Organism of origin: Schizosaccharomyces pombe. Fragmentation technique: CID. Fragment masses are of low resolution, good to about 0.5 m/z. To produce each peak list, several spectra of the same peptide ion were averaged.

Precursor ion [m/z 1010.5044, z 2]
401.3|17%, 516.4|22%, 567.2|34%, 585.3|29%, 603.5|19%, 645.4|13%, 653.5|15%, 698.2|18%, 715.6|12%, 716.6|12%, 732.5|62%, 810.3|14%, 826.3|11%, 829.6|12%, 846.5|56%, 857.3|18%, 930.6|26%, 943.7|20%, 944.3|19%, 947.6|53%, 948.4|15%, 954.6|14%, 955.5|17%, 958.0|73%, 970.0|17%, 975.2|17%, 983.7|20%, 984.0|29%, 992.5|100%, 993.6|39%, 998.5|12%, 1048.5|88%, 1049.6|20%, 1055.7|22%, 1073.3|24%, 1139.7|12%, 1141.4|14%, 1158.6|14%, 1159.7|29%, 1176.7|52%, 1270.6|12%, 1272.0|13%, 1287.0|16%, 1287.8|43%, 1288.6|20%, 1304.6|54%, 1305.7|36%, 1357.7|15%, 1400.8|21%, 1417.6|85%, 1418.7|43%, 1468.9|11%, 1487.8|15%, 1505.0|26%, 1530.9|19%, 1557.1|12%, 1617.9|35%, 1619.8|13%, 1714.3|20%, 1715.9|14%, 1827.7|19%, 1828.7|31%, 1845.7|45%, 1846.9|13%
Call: EC(cam)LSILQQTTNSEDLIR (near certain, 99%)
Calculated mass: 2018.9943 Da
Fragment matches:
- 1048.5: y9
- 1417.6: y12
- 732.5: y6
- 846.5: y7
- 1304.6: y11
- 947.6: y8
- 1176.7: y10
- 1845.7: b16
- 1418.7: y12 isotope
- 1305.7: y11 isotope
- 1617.9: y14
- 585.3: b5-H2O
- 1159.7: y10-NH3
- 1505.0: b13
- 930.6: y8-NH3
- 1055.7: b9-H2O
- 516.4: y4
- 1400.8: y12-NH3
- 1049.6: y9 isotope
- 1530.9: y13
- 603.5: b5
- 955.5: b8-NH3
- 401.3: y3
- 948.4: y8 isotope
- 1487.8: b13-NH3
- 1357.7: b12-H2O
- 954.6: b8-H2O
- 1715.9: b15-NH3
- 1158.6: y10-H2O
- 1619.8: b14
- 645.4: y5
- 1270.6: b11-H2O
- 716.6: b6
- 826.3: b7-H2O